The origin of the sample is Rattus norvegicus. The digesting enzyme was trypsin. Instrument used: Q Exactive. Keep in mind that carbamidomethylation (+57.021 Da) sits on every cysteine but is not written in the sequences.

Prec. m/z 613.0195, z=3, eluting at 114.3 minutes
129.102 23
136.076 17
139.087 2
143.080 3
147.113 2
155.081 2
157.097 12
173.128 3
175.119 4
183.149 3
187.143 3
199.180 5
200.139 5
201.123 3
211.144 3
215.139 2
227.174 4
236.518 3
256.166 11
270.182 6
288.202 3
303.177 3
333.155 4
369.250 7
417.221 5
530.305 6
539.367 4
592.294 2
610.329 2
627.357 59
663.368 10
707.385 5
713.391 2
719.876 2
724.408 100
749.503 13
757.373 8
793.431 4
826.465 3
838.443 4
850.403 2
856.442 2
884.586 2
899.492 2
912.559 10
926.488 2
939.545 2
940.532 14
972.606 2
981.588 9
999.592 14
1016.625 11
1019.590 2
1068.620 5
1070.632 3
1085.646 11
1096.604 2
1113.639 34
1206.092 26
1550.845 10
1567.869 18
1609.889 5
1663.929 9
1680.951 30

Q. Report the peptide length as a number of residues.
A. The peptide has 16 residues.

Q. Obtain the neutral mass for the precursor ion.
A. Taking the proton mass 1.00728 off the m/z and then multiplying by 3 gives 1836.037 Da.

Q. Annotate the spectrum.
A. 129.102 (a1), 136.076 (immonium Y), 157.097 (b1), 175.119 (y1), 183.149 (internal-PL-CO), 199.180 (internal-LI-CO), 211.144 (internal-PL), 227.174 (internal-LI), 270.182 (b2), 303.177 (y3), 417.221 (y4), 530.305 (y5), 539.367 (b4), 610.329 (y6-NH3), 627.357 (y6), 707.385 (y7-NH3), 724.408 (y7), 749.503 (b6), 838.443 (y8), 912.559 (b7), 981.588 (b8-H2O), 999.592 (b8), 1085.646 (a9), 1096.604 (b9-NH3), 1113.639 (b9), 1550.845 (y14-NH3), 1567.869 (y14), 1663.929 (y15-NH3), 1680.951 (y15)

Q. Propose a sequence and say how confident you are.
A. [Carbamyl]-ILIRPLYSNPPLNGAR
Est. probability: 85%